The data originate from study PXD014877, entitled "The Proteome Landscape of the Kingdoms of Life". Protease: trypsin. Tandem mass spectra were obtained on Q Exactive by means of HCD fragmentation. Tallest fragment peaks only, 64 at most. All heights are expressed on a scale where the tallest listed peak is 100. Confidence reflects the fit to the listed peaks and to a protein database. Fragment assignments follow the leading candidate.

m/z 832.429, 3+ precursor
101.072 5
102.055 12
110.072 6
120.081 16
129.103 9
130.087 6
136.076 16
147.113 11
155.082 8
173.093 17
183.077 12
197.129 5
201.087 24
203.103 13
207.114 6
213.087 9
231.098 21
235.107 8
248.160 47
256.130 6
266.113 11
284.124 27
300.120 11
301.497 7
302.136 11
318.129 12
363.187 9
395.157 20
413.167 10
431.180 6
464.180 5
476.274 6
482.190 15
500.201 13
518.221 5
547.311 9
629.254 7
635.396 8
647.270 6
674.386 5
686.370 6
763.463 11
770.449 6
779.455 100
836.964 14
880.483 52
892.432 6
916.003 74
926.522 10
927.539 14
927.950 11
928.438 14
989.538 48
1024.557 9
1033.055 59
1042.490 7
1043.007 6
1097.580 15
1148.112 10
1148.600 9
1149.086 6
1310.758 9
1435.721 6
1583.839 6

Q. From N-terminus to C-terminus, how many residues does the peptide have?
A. 23 residues in total.

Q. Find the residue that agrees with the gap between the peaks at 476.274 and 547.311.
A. Difference 71.037, in line with alanine (A) (residue mass 71.037).

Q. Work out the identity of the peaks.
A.
a1	102.06
immonium F	120.08
y1-H2O	129.10
y1-NH3	130.09
immonium Y	136.08
y1	147.11
a2	173.09
b2-H2O	183.08
int(PV)	197.13
b2	201.09
int(TE-CO)	203.10
int(SF-CO)	207.11
int(DP)	213.09
int(TE)	231.10
int(SF)	235.11
y2	248.16
b3-H2O	284.12
int(SDP)	300.12
b3	302.14
int(TES)	318.13
y3	363.19
b4-H2O	413.17
b4	431.18
y4	476.27
b5-H2O	500.20
y5	547.31
b6-H2O	647.27
y12++	674.39
y14-H2O++	770.45
y14++	779.46
y15++	836.96
y16++	880.48
y17++	916.00
y18++	989.54
y19++	1033.06
y20++	1097.58
y21++	1148.11

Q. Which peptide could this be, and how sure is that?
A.
1. EATESFASDPITYRPVAIALDTK, 99%
Probably co-isolated: FERPQYAEILADHPDAPMSQVYGAPHLLR (4+), giving y5 635.40, y7 763.46, b7 892.43, y8 926.52